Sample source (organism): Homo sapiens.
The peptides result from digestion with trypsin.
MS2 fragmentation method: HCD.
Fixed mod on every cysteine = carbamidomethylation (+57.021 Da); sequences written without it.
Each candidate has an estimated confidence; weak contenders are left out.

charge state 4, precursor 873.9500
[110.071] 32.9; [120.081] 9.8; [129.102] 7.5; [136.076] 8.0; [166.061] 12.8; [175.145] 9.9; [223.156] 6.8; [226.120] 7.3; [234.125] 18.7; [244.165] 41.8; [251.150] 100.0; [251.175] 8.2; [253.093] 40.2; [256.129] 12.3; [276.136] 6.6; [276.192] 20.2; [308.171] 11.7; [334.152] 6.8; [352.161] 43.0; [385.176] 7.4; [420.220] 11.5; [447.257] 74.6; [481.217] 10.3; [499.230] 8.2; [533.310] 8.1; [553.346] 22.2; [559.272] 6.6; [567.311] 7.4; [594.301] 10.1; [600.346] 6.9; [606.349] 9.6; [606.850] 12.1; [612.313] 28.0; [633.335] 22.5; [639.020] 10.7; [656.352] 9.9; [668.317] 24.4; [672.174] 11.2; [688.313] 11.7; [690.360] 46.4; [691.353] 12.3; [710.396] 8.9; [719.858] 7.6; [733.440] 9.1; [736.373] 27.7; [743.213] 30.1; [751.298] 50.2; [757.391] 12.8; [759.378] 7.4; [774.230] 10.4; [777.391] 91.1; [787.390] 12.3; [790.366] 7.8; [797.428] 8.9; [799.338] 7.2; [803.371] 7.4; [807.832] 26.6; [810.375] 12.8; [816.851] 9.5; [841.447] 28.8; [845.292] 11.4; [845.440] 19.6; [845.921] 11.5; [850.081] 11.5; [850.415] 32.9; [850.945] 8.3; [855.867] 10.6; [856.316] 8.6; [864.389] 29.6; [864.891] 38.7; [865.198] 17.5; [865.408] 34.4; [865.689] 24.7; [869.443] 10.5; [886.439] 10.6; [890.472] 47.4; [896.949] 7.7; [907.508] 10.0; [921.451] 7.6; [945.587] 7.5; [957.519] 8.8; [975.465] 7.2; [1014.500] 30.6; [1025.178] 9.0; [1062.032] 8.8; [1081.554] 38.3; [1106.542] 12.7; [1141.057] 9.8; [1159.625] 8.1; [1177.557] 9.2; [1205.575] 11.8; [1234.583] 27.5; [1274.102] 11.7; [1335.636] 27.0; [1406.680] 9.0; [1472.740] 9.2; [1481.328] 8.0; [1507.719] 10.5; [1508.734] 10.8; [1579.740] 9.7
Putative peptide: LHGLQAILVHEASGTTAITATATGYQESHLSSAR with an M+1 precursor [fairly confident, 90%]
Chemical formula: C150H243N45O51; Explained intensity: 29%; Cleavages seen: 20 of 33; Taxon: Homo sapiens; Order taken from the database: L1-H2, L4-I7, L8-V9, A12-S13, G14-A17, I18-T19, S28-H29, S31-A33
Peak identities: 110.071 -> H immonium, 136.076 -> Y immonium, 223.156 -> a2, 251.150 -> b2, 308.171 -> b3, 420.220 -> y4, 499.230 -> y9-17^2+, 533.310 -> y5, 567.311 -> b17^3+, 606.349 -> b11^2+, 606.850 -> b11^2+ isotope, 668.317 -> y12^2+, 733.440 -> b7, 757.391 -> y7, 841.447 -> b17-18^2+, 869.443 -> b26^3+, 886.439 -> y8, 896.949 -> y17^2+, 945.587 -> b9, 957.519 -> b19^2+, 1014.500 -> y9, 1062.032 -> y21^2+, 1106.542 -> b33^3+, 1141.057 -> y23^2+, 1177.557 -> y10, 1205.575 -> y24^2+, 1234.583 -> y11, 1274.102 -> y25^2+, 1335.636 -> y12, 1406.680 -> y13, 1507.719 -> y14, 1508.734 -> y14 isotope